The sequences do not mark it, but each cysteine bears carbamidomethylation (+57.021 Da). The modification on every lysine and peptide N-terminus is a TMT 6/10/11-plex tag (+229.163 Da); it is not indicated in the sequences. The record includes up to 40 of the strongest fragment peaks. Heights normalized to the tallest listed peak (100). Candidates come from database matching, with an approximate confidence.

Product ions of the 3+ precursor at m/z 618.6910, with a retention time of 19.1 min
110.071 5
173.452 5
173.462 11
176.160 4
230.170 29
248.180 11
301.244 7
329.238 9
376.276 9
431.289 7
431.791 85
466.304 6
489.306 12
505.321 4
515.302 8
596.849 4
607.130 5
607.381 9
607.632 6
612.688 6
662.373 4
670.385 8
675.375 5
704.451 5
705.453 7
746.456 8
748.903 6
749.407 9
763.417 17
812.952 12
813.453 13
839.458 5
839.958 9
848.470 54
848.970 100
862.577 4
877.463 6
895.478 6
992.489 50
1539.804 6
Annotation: y1 +K 376.276, y2 +E 505.321, y3 +K 862.577, y3++ 431.791, y4++ +N[Deamidated] 489.306, y7++ +SGA 596.849, y8++ +F 670.385, y10++ +GE 763.417, b1 +V 329.238, b3 +GE 515.302, b4 +F 662.373, b5 +S 749.407, b7 +GA 877.463, b8 +N[Deamidated] 992.489, b9++ +K 675.375, a1 301.244, precursor-H2O+++ 612.688, whole tag 230.170
Plausible peptides:
  VGEFSGAN[Deamidated]KEK (0.99)
Elemental formula: C74[13C]12H139N16[15N]3O25
Calculated monoisotopic mass: 1853.0503 Da
Share of listed intensity explained: 48%
Bond coverage: 8 of 10
From protein: Thioredoxin (TXN, P10599)
Residues the ladder does not order: G2-E3, G6-A7

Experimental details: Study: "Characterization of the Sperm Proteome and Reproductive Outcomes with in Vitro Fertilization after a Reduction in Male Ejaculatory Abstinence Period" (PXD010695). The biological source of the sample is Homo sapiens. Conditions of this sample: material: sperm from semen; clinical group: normal. The protease used was trypsin. The mass spectrometer used was Orbitrap Fusion, with HCD as the fragmentation method.